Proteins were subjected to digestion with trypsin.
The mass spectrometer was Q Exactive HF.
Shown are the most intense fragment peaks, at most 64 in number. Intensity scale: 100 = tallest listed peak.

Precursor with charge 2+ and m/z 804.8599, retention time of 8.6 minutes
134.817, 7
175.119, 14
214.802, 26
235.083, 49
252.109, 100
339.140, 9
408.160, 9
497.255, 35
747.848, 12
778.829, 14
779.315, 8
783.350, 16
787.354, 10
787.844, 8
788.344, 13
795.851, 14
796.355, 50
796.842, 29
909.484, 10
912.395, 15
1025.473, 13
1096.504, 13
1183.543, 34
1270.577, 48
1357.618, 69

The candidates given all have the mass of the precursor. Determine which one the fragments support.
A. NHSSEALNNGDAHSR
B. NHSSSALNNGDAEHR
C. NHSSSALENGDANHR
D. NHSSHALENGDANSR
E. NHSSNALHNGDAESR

C; NHSSSALENGDANHR.

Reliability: 99%
Peak assignments:
| m/z | ion |
|---|---|
| 175.119 | y1 |
| 497.255 | y4 |
| 783.350 | y7 |
| 912.395 | y8 |
| 1025.473 | y9 |
| 1096.504 | y10 |
| 1183.543 | y11 |
| 1270.577 | y12 |
| 1357.618 | y13 |
| 747.848 | y14(2+) |
| 252.109 | b2 |
| 339.140 | b3 |
| 235.083 | b2-NH3 |
| 408.160 | b4-H2O |
| 795.851 | parent-H2O(2+) |
| 796.355 | parent-NH3(2+) |